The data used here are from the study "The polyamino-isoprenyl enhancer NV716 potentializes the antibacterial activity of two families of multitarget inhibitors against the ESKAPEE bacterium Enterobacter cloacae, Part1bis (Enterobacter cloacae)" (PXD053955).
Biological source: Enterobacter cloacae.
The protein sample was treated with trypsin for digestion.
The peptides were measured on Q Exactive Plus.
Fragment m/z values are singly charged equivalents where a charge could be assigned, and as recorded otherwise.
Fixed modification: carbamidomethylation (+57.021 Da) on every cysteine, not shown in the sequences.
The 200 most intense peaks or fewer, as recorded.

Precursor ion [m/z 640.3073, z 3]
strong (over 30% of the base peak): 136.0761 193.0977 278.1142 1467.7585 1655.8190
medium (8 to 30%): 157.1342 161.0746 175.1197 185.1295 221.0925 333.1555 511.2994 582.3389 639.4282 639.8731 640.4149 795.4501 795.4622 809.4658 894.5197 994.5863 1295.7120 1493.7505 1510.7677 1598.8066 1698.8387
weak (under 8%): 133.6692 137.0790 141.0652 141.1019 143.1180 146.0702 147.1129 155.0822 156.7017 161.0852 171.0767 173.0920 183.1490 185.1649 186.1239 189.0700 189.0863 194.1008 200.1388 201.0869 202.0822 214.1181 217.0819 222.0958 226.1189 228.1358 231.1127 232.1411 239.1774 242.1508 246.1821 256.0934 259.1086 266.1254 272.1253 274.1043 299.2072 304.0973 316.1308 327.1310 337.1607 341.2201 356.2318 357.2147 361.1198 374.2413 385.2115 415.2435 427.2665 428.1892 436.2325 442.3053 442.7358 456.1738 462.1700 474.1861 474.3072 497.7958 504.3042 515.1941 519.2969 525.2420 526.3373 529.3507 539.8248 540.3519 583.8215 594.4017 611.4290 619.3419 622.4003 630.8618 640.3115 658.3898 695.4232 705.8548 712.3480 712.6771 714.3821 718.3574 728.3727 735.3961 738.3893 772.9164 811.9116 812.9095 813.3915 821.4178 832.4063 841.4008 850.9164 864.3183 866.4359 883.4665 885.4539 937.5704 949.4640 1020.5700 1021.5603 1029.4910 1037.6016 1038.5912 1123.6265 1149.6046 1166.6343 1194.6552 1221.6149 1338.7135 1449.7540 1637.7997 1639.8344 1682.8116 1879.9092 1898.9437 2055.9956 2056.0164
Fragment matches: y1 +K 147.11, y2 +V 246.18, y3 +Q 374.24, y4 +H 511.30, y5 +A 582.34, y6 +I 695.42, y7 +N 809.47, y9 +GK[Carbamyl] 1037.60, y9++ 519.30, y10 +E 1166.63, y10++ 583.82, y11++ +A 619.34, y12 +T 1338.71, y14 +GD 1510.77, y15++ +M 821.42, y16 +G 1698.84, b2 +GY 221.09, b3 +G 278.11, y3-H2O 356.23, y3-NH3 357.21, y9-NH3 1020.57, y10-NH3 1149.60, y14-NH3 1493.75, y16-NH3++ 841.40, b9-H2O 864.32, a2 193.10, prec+++ 640.31, int TA-H2O 155.08, int IA-CO 157.13, int GM-CO 161.07, int TA 173.09, int IA 185.13, int GM 189.07, int DT-CO 189.09, int NI-CO 200.14, int AE 201.09, int DT 217.08, int NI 228.14, int GDT-H2O 256.09, int HQ 266.13, int GDT 274.10, int MGD 304.10, int AHQ 337.16, int GMGD 361.12, int NIAH 436.23, imm(Y) 136.08, imm(Y) iso1 137.08, a2 iso1 194.10, b2 iso1 222.10, y9-NH3 iso1 1021.56, y9 iso1 1038.59
Suggested sequence: GYGMGDTAEGK[Carbamyl]NIAHQVK
How sure: 90%
Mods: carbamylation on K11
Formula: C80H127N25O28S
Matched intensity: 53%
Cleavages seen: 14 of 17
Source protein: Pyruvate dehydrogenase E1 component (aceE, A0A330GE00)
Position in protein: 394-411
Taxon: Enterobacter cloacae
Measured neutral mass: 1917.900 Da